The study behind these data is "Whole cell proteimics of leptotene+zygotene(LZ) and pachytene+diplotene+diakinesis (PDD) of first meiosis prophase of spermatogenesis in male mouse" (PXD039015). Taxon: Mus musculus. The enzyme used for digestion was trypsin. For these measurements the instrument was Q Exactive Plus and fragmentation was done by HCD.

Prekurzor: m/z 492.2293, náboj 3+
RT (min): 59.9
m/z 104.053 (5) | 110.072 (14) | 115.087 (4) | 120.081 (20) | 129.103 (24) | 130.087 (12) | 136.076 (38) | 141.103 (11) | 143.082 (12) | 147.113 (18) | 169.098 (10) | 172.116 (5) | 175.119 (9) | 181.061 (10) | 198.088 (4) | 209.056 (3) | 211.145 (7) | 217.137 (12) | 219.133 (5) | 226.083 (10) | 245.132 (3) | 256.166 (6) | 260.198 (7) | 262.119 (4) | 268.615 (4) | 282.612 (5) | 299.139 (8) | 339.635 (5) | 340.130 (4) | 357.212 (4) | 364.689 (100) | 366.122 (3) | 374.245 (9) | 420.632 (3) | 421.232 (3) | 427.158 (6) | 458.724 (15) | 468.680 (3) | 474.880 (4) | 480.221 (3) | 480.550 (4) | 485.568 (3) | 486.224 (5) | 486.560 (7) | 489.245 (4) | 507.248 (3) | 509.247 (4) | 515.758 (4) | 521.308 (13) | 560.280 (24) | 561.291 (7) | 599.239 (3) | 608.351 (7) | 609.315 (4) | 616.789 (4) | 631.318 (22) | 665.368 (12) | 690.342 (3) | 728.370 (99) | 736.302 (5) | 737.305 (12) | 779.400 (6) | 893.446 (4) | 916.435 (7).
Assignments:
mz,ion
147.113,y1
260.198,y2
374.245,y3
521.308,y4
608.351,y5
665.368,y6
779.400,y7
893.446,y8
515.758,y9²⁺
616.789,y11²⁺
129.103,y1-H2O
130.087,y1-NH3
357.212,y3-NH3
507.248,y9-NH3²⁺
226.083,b2-NH3
427.158,b4-H2O
282.612,b5-H2O²⁺
339.635,b6-H2O²⁺
340.130,b6-NH3²⁺
468.680,b9-H2O²⁺
599.239,b11-H2O²⁺
486.224,precursor-H2O³⁺
486.560,precursor-NH3³⁺
110.072,imm. H
120.081,imm. F
Top candidate: QNSDHNNGSFNLK (0.99)
Molecular formula: C60H91N21O23; Calculated monoisotopic mass: 1473.6597 Da; Error: +4.3 ppm; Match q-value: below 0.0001; Protein match: General transcription factor IIE subunit 2 (Gtf2e2, Q9D902); Protein positions: 54-66; Species: Mus musculus; Precursor neutral mass: 1473.666 Da